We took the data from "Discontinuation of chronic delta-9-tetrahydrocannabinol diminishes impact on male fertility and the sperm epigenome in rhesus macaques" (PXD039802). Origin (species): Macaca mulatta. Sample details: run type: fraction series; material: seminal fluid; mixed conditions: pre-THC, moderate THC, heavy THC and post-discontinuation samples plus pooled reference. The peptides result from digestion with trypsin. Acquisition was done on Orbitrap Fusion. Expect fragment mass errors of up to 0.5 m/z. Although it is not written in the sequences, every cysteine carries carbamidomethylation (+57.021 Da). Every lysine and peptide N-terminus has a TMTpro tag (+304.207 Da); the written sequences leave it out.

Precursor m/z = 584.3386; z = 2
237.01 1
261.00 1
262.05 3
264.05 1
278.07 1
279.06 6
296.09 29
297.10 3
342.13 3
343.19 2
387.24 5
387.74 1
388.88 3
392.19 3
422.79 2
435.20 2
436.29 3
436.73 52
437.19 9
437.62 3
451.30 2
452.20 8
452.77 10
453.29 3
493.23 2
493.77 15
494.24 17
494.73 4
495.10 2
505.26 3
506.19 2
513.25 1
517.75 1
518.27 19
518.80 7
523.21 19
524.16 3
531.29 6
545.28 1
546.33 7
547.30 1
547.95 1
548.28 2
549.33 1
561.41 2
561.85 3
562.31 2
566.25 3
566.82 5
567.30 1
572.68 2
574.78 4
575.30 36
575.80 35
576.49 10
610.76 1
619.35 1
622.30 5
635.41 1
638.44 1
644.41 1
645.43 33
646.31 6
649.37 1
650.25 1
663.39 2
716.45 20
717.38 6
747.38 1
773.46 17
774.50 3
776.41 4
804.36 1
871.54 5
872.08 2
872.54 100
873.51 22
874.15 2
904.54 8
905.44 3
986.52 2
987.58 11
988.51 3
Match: QIVAGVNY
Estimated confidence: confident
Not ruled out: none
Chemical formula: C47[13C]7H87N11[15N]2O15
Monoisotopic mass: 1166.6620 Da
Explained intensity: 53%
From protein: Cystatin-C (CST3, O19092)
Residues: 81-88
Organism: Macaca mulatta
Observed mass: 1166.663 Da
Termini: one end was not made by the enzyme
Peaks accounted for: 872.54 b6; 575.30 precursor-H2O^2+; 645.43 b3; 296.09 y2; 873.51 b6 isotope; 716.45 b4; 523.21 y5; 518.27 a2; 773.46 b5; 452.20 y4; 546.33 b2; 646.31 b3 isotope; 279.06 y2-NH3; 622.30 y6; 524.16 y5 isotope; 774.50 b5 isotope; 505.26 y5-H2O; 986.52 b7; 547.30 b2 isotope